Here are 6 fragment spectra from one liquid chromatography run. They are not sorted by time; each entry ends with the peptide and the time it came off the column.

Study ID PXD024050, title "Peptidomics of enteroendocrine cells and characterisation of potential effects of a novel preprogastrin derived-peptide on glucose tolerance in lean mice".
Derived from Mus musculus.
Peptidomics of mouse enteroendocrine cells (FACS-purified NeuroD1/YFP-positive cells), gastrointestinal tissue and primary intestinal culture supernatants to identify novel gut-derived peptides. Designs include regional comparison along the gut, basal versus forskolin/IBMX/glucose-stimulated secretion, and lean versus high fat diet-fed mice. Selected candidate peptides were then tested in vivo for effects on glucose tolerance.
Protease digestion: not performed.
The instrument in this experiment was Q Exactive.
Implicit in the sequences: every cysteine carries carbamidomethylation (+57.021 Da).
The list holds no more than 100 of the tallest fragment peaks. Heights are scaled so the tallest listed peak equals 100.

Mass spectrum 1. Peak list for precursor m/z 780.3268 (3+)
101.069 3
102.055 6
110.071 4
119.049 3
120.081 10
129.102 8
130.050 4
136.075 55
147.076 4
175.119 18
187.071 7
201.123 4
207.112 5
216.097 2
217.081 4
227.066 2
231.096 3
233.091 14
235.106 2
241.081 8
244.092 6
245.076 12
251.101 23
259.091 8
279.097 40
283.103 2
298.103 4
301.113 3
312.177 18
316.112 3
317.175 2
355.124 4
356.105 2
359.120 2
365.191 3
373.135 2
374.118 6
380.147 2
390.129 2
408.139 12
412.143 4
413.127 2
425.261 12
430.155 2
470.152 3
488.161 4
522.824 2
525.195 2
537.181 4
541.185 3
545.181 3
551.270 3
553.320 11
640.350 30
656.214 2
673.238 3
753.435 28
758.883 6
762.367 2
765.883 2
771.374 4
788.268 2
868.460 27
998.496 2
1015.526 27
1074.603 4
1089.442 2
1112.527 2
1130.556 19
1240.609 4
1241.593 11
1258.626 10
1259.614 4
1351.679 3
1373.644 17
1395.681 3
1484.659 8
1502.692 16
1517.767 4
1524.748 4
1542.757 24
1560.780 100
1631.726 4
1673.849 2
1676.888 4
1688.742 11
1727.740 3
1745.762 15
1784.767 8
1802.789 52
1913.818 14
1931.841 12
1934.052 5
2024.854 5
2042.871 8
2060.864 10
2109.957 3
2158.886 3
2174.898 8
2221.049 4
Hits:
  YDEEGGGEEDQDFDLSQLHR - firm
Peak annotations: immonium Q (101.069) | immonium E (102.055) | immonium H (110.071) | immonium F (120.081) | immonium Y (136.075) | y1+ (175.119) | int. EG (187.071) | int. LS (201.123) | int. SQ (216.097) | int. DE-CO (217.081) | int. DE-H2O (227.066) | int. EE-CO (231.096) | int. EE-H2O (241.081) | int. DQ (244.092) | int. DE (245.076) | a2+ (251.101) | int. EE (259.091) | b2+ (279.097) | int. EEG-H2O (298.103) | int. EGGG (301.113) | y2+ (312.177) | int. EEG (316.112) | int. EDQ-H2O (355.124) | int. DEE-H2O (356.105) | int. DQD (359.120) | int. EDQ (373.135) | int. DEE (374.118) | a3+ (380.147) | b3-H2O+ (390.129) | b3+ (408.139) | y3+ (425.261) | int. EDQD (488.161) | b4+ (537.181) | y4+ (553.320) | y5+ (640.350) | y6+ (753.435) | y7+ (868.460) | y8-NH3+ (998.496) | y8+ (1015.526) | y9+ (1130.556) | y10-H2O+ (1240.609) | y10-NH3+ (1241.593) | y11+ (1373.644) | y12-H2O+ (1484.659) | y12+ (1502.692) | y13+ (1631.726) | y14+ (1688.742) | y15+ (1745.762) | y16-H2O+ (1784.767) | y16+ (1802.789) | y17-H2O+ (1913.818) | y17+ (1931.841) | y18-H2O+ (2042.871) | y18+ (2060.864) | y19-NH3+ (2158.886)
tR = 63.5 min

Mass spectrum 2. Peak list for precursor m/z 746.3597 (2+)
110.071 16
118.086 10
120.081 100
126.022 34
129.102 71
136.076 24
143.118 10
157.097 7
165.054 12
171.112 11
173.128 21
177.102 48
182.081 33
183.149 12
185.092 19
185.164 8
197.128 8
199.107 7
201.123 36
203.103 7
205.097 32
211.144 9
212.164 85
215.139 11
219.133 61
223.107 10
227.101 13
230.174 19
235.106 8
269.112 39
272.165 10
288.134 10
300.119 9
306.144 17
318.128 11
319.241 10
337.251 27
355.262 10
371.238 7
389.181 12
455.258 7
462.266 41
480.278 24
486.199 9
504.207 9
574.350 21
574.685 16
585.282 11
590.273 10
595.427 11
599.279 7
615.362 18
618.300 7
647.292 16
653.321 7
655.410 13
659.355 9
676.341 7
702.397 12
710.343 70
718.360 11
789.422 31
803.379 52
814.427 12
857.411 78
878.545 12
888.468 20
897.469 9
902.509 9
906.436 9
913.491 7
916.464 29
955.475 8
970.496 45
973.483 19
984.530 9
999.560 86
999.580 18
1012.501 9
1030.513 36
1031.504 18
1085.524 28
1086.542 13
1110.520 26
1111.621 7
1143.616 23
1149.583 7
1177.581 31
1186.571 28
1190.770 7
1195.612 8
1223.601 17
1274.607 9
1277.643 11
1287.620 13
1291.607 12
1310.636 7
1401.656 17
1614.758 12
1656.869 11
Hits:
  GFTTDLFGRDLSY - firm
Peak annotations: immonium F (120.081) | immonium Y (136.076) | a2+ (177.102) | y1+ (182.081) | b2+ (205.097) | y2+ (269.112) | b3-H2O+ (288.134) | int. TTD-H2O (300.119) | b3+ (306.144) | int. TTD (318.128) | b4-H2O+ (389.181) | b5-H2O+ (504.207) | y5+ (653.321) | y6+ (710.343) | y7+ (857.411) | y8+ (970.496) | y9+ (1085.524) | b10+ (1110.520) | y10+ (1186.571) | a11+ (1195.612) | b11+ (1223.601) | y11+ (1287.620) | b12+ (1310.636)
tR = 77.5 min

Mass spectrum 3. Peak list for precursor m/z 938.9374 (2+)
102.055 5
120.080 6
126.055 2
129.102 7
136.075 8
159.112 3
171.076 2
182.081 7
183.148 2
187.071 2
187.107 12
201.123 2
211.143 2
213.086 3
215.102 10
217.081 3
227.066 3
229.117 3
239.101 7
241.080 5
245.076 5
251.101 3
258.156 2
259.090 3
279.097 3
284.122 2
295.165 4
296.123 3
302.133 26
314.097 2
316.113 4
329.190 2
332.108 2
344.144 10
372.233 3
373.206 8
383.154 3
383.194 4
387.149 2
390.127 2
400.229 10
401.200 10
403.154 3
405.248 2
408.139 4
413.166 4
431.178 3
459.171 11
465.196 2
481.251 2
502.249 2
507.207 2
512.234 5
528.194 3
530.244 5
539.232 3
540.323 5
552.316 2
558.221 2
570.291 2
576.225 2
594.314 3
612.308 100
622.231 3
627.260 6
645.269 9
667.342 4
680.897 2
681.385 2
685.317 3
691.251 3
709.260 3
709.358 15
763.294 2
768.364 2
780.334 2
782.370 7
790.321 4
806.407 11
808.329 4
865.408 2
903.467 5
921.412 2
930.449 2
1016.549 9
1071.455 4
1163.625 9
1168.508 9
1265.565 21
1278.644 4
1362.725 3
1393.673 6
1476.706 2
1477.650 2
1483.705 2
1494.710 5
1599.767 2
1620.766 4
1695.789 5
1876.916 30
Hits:
  TRAAPDPPPLFDDTSGGY - firm
Peak annotations: immonium F (120.080) | immonium Y (136.075) | y1+ (182.081) | int. PL-CO (183.148) | int. PL (211.143) | int. PD (213.086) | int. DT (217.081) | y2+ (239.101) | b2+ (258.156) | int. APD (284.122) | y3+ (296.123) | int. DDT-H2O (314.097) | b3+ (329.190) | int. DDT (332.108) | a4+ (372.233) | y4+ (383.154) | b4+ (400.229) | int. PPPL (405.248) | int. PPPLF (552.316) | int. PPLFD (570.291) | b6+ (612.308) | int. PPPLFD (667.342) | int. PPLFDD (685.317) | b7+ (709.358) | b15-H2O++ (782.370) | b8+ (806.407) | b9+ (903.467) | b10+ (1016.549) | y10+ (1071.455) | b11+ (1163.625) | y11+ (1168.508) | y12+ (1265.565) | b12+ (1278.644) | b13+ (1393.673) | b14-H2O+ (1476.706) | y14+ (1477.650) | b14+ (1494.710) | b16-H2O+ (1620.766) | b17+ (1695.789)
tR = 68.0 min

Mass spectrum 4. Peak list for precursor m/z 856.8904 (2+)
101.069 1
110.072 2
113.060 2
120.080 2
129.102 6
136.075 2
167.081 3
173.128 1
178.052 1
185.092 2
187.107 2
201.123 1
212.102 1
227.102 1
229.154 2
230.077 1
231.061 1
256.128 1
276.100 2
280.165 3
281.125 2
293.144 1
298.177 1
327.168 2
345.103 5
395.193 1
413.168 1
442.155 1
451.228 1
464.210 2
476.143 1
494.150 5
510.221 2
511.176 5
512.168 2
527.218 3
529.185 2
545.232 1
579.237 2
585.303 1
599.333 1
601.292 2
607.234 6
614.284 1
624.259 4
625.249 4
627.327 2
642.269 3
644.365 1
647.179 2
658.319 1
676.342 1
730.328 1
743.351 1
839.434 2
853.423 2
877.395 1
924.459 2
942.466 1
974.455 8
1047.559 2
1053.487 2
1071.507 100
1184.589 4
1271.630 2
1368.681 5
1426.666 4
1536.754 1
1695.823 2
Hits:
  DDNPSLPPFERPEAE - firm
Peak annotations: immonium F (120.080) | int. PS-H2O (167.081) | int. SL-CO (173.128) | int. PS (185.092) | int. SL (201.123) | int. NP (212.102) | int. PE (227.102) | int. DN (230.077) | b2+ (231.061) | int. PSL-H2O (280.165) | int. PSL (298.177) | b3+ (345.103) | b4+ (442.155) | b5-H2O+ (511.176) | b5-NH3+ (512.168) | b5+ (529.185) | y5+ (601.292) | b6-H2O+ (624.259) | b6-NH3+ (625.249) | int. PPFER (627.327) | b6+ (642.269) | y6+ (730.328) | y7+ (877.395) | y8+ (974.455) | y9-H2O+ (1053.487) | y9+ (1071.507) | y10+ (1184.589) | y11+ (1271.630) | y12+ (1368.681)
tR = 63.5 min

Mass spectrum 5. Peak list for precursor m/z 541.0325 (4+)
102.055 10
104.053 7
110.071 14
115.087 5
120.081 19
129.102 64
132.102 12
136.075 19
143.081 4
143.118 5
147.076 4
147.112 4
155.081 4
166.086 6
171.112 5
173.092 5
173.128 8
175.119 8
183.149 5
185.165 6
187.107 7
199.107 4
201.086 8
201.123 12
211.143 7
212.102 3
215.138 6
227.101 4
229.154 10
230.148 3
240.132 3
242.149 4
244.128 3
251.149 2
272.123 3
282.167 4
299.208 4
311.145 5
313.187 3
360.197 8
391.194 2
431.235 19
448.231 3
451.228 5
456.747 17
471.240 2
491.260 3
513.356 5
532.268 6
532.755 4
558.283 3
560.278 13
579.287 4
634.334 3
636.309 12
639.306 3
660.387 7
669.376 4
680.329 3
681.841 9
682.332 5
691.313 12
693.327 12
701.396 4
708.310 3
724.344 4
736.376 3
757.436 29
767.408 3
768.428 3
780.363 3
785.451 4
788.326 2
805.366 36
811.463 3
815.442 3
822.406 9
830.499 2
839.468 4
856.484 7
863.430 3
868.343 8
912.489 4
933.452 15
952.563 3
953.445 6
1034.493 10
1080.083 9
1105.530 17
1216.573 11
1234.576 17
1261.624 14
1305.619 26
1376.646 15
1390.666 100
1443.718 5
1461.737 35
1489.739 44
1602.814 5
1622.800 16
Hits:
  KAVKSAEAAAEATKNMEAGAGR - firm
Peak annotations: immonium E (102.055) | immonium M (104.053) | y1+ (175.119) | y6-NH3++ (272.123) | b3+ (299.208) | y4+ (360.197) | y5+ (431.235) | y6+ (560.278) | y14-NH3++ (680.329) | y7+ (691.313) | y15++ (724.344) | b8-NH3+ (768.428) | y16-NH3++ (780.363) | b8+ (785.451) | y8-NH3+ (788.326) | y8+ (805.366) | b9-NH3+ (839.468) | b9+ (856.484) | y9+ (933.452) | y10+ (1034.493) | y11+ (1105.530) | y12-H2O+ (1216.573) | y12+ (1234.576) | y13+ (1305.619) | y14+ (1376.646)
tR = 63.2 min

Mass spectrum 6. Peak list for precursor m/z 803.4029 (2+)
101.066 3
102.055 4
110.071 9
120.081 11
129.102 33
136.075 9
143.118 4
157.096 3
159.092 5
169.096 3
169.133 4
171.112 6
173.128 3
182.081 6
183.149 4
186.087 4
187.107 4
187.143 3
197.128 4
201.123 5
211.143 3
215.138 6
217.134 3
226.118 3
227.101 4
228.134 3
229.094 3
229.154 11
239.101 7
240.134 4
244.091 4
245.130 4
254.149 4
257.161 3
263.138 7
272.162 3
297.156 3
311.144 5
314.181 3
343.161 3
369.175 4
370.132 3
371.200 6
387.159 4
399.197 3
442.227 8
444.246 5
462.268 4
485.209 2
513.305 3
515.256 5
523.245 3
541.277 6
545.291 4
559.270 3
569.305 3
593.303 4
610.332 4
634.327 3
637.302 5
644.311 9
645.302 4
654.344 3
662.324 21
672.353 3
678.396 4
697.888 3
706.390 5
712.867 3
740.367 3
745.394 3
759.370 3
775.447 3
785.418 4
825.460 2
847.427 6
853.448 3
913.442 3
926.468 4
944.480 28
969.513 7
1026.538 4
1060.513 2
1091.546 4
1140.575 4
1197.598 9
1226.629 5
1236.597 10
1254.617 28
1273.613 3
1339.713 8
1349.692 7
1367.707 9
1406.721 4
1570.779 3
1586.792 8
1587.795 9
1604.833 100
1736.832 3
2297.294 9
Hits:
  GSGGQKFPPLGGGGGIGY - firm
Peak annotations: immonium F (120.081) | immonium Y (136.075) | y1+ (182.081) | int. LGG (228.134) | int. GGGG (229.094) | y2+ (239.101) | int. GQK (314.181) | b5-NH3+ (370.132) | int. GGQK (371.200) | b5+ (387.159) | b6+ (515.256) | y6+ (523.245) | y13++ (610.332) | a7+ (634.327) | b7-H2O+ (644.311) | b7-NH3+ (645.302) | b7+ (662.324) | b17++ (712.867) | b8+ (759.370) | y10+ (847.427) | y11+ (944.480) | b10+ (969.513) | b11+ (1026.538) | y12+ (1091.546) | b13+ (1140.575) | b14+ (1197.598) | a15+ (1226.629) | b15-H2O+ (1236.597) | b15+ (1254.617) | a16+ (1339.713) | b16-H2O+ (1349.692) | b16+ (1367.707) | b17-H2O+ (1406.721)
tR = 67.3 min